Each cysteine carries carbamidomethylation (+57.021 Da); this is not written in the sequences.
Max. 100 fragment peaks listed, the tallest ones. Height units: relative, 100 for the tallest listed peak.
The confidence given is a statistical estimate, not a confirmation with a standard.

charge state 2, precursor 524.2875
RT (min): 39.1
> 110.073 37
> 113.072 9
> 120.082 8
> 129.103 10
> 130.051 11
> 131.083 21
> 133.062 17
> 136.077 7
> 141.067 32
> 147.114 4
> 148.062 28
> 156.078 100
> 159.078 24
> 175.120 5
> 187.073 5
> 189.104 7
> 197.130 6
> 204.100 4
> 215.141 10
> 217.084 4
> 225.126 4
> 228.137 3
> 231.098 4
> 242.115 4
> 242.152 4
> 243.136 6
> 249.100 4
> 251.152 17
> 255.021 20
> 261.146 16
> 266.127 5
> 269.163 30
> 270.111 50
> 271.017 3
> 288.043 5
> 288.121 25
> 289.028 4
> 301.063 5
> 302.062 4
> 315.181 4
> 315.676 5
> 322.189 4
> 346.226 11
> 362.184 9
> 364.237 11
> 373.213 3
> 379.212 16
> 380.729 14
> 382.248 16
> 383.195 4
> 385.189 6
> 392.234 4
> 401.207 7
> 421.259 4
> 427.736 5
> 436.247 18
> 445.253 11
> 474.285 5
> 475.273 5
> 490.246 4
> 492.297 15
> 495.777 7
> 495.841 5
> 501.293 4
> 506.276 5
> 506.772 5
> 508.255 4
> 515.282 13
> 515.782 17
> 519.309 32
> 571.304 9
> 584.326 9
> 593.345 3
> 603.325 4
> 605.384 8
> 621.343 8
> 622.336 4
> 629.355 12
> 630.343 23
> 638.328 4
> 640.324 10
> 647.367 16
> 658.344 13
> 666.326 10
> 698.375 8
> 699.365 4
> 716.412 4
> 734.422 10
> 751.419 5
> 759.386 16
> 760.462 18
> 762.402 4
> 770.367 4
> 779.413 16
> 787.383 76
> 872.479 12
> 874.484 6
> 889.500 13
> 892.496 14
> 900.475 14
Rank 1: GTELQHLLH, probability 0.99
Mods: none; Calculated mass: 1046.5509 Da; Share of listed intensity explained: 56%; Cleavages seen: 8 of 8; Measured neutral mass: 1046.560 Da; Order taken from the database: none
Marked peaks:
m/z 110.07: H immonium
m/z 131.08: a2
m/z 141.07: b2-H2O
m/z 156.08: y1
m/z 159.08: b2
m/z 215.14: int. EL-CO
m/z 225.13: int. EL-H2O
m/z 231.10: int. TE
m/z 242.15: int. LQ
m/z 243.14: int. EL
m/z 251.15: y2-H2O
m/z 266.13: int. QH
m/z 269.16: y2
m/z 270.11: b3-H2O
m/z 288.12: b3
m/z 315.68: y5-NH3 2+
m/z 364.24: y3-H2O
m/z 373.21: a4
m/z 379.21: int. LQH
m/z 380.73: y6 2+
m/z 382.25: y3
m/z 383.20: b4-H2O
m/z 401.21: b4
m/z 436.25: y7-H2O 2+
m/z 445.25: y7 2+
m/z 492.30: int. LQHL
m/z 495.78: y8 2+
m/z 508.26: int. ELQH
m/z 515.28: prec-H2O 2+
m/z 519.31: y4
m/z 630.34: y5-NH3
m/z 638.33: a6
m/z 647.37: y5
m/z 666.33: b6
m/z 751.42: a7
m/z 779.41: b7
m/z 872.48: y7-NH3
m/z 874.48: b8-H2O
m/z 889.50: y7
m/z 892.50: b8

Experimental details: The biological source of the sample is Homo sapiens. These are HCD spectra.